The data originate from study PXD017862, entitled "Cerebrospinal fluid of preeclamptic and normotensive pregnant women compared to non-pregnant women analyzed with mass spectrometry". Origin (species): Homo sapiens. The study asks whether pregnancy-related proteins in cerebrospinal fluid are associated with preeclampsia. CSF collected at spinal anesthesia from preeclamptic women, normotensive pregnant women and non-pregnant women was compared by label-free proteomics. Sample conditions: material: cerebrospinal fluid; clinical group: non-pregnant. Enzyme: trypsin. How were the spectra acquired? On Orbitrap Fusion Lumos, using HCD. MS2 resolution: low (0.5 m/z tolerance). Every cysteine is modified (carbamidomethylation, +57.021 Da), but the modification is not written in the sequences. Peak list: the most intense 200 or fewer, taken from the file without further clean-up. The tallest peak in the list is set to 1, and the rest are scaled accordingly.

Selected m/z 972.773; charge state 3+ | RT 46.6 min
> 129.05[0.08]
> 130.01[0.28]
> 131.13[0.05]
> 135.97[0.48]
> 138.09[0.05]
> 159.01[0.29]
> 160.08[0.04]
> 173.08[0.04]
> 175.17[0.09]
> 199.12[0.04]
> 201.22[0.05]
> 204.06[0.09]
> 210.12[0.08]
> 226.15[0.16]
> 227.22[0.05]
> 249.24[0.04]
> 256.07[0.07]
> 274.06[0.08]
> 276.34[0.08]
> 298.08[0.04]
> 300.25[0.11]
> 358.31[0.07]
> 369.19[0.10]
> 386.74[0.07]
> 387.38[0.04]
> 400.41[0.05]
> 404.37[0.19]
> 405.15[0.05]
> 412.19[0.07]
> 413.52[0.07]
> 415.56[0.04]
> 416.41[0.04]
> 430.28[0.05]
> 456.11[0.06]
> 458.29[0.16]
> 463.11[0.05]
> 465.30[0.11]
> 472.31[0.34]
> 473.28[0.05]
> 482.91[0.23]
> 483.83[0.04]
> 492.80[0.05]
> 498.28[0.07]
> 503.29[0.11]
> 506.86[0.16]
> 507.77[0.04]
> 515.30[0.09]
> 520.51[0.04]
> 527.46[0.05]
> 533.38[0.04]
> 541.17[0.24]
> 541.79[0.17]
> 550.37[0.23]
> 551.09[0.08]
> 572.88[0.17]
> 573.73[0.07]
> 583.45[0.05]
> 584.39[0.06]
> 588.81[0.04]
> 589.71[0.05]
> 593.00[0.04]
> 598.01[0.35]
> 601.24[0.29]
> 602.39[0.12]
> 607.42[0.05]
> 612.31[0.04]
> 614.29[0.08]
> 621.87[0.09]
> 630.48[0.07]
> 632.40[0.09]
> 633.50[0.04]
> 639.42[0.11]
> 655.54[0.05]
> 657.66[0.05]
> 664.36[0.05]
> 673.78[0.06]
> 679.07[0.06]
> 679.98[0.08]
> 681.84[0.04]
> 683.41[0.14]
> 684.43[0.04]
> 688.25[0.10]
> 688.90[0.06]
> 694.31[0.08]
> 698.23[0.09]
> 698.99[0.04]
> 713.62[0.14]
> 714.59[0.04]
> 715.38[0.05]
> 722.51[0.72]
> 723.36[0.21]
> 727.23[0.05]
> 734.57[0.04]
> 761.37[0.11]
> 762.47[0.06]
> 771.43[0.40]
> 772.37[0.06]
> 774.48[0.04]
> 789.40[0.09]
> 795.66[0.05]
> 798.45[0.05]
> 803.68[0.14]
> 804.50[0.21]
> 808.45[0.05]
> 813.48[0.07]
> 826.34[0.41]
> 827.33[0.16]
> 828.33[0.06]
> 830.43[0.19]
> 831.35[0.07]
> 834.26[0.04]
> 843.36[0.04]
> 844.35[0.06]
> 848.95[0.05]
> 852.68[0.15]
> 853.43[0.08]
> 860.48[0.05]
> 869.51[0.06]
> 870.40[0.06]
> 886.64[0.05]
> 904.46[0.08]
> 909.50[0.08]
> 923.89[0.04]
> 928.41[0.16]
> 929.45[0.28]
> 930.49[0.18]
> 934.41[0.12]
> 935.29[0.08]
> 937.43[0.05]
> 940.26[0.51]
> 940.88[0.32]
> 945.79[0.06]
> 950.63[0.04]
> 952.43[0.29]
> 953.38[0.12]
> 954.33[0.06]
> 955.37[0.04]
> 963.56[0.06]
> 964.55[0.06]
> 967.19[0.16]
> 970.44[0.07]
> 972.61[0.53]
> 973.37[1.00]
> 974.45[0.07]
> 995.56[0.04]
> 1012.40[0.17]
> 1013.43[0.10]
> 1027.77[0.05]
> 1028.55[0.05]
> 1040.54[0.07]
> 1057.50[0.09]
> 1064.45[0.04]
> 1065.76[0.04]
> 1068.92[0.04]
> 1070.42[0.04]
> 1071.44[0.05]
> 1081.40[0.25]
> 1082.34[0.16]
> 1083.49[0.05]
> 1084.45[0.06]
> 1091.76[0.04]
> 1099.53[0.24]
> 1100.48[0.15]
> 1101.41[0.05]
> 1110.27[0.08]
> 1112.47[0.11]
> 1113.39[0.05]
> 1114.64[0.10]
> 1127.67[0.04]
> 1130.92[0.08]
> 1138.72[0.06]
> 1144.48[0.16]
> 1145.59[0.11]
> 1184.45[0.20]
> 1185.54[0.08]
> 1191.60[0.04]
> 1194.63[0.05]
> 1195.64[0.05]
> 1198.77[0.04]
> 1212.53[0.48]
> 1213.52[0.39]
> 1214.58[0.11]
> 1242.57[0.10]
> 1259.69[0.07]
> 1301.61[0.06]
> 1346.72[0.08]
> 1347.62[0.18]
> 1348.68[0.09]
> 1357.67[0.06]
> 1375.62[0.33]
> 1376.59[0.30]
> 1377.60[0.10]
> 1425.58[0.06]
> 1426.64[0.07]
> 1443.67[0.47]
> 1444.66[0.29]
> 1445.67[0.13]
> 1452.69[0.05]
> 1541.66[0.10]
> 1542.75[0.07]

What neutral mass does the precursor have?
Computed: 2915.297 Da. Method: (m/z − 1.00728) × 3.

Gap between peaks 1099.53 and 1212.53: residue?
The difference is 113.00, which corresponds to leucine or isoleucine (L/I), residue mass 113.08.

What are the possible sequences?
ERADEPQWSLYPSDSQVS[+79.9663]EEVKTR
ID confidence: very high
Close rivals: nothing close

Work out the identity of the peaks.
y(1) 175.17; y(3) 404.37; y(4) 503.29; y(5) 632.40; y(6) 761.37; y(7) 928.41; y(10) 1242.57; y(13) 1541.66; y(13)^2+ 771.43; y(15)^2+ 909.50; y(18)^2+ 1110.27; b(4) 472.31; b(5) 601.24; b(6) 698.23; b(7) 826.34; b(8) 1012.40; b(8)^2+ 506.86; b(9) 1099.53; b(9)^2+ 550.37; b(10) 1212.53; b(11) 1375.62; y(7)-98 830.43; y(8)-98 929.45; y(9)-98 1057.50; y(11)-98 1259.69; y(12)-98^2+ 673.78; y(15)-98^2+ 860.48; b(7)-18 808.45; b(10)-18 1194.63; a(11) 1347.62; y(13)-98^2+ or y(12)^2+ 722.51; precursor-98^3+ 940.26; Imm-Y 135.97; Imm-W 159.01; b(4) M+1 473.28; b(5) M+1 602.39; y(5) M+1 633.50; y(6) M+1 762.47; b(7) M+1 827.33; y(7)-98 M+1 831.35; y(8)-98 M+1 930.49; b(8) M+1 1013.43; b(9) M+1 1100.48; b(10) M+1 1213.52; b(11) M+1 1376.59; y(13) M+1 1542.75

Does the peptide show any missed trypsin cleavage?
The number of missed sites is 2: after R2 and K22.

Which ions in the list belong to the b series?
b4, b5, b6, b7, b8, b9, b10 and b11.

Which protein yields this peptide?
Secretogranin-1 (CHGB, P05060), residues 132 to 155.

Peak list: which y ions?
y1, y3, y4, y5, y6, y7, y10, y13, y15 and y18.